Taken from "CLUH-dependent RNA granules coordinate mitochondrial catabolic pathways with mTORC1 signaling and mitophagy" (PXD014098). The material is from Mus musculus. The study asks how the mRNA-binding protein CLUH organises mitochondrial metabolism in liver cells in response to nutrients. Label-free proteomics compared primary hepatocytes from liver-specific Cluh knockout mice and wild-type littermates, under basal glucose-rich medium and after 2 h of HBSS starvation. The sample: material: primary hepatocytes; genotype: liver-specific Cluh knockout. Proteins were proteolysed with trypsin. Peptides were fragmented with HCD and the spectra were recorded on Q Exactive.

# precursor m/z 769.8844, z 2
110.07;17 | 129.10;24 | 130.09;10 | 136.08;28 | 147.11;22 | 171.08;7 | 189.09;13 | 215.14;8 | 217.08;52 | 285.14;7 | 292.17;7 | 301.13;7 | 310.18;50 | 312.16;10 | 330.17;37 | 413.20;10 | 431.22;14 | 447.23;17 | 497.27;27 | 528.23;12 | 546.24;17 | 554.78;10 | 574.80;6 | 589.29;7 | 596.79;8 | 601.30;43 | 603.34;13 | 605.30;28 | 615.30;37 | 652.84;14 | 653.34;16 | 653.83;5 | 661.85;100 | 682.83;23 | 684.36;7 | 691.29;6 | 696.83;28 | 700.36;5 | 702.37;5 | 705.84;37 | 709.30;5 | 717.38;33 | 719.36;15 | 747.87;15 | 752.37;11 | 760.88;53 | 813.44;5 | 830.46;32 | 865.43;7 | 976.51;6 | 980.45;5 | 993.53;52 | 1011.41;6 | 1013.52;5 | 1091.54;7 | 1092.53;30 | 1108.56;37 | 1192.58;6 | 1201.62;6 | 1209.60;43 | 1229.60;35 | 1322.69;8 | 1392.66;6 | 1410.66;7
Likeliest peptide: TDLTDYLNRHYK [very high]
Modifications: none | Molecular formula: C68H103N19O22 | Precursor error: +1.1 ppm | Explained intensity: 82% | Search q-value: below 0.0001 | Species: Mus musculus
Annotated peaks: 110.07 = imm. H, 129.10 = y1-H2O, 130.09 = y1-NH3, 136.08 = imm. Y, 147.11 = y1, 189.09 = a2, 215.14 = int(LT), 217.08 = b2, 292.17 = y2-H2O, 301.13 = int(HY), 310.18 = y2, 312.16 = b3-H2O, 330.17 = b3, 413.20 = b4-H2O, 431.22 = b4, 447.23 = y3, 497.27 = y7(2+), 528.23 = b5-H2O, 546.24 = b5, 554.78 = y8(2+), 596.79 = y9-NH3(2+), 603.34 = y4, 605.30 = y9(2+), 615.30 = b10(2+), 652.84 = y10-H2O(2+), 653.34 = y10-H2O(2+) iso1, 661.85 = y10(2+), 691.29 = b6-H2O, 696.83 = b11(2+), 700.36 = y5-NH3, 709.30 = b6, 717.38 = y5, 719.36 = y11(2+), 760.88 = parent-H2O(2+), 813.44 = y6-NH3, 830.46 = y6, 976.51 = y7-NH3, 993.53 = y7, 1092.53 = b9, 1108.56 = y8, 1192.58 = y9-NH3, 1209.60 = y9, 1229.60 = b10, 1322.69 = y10, 1392.66 = b11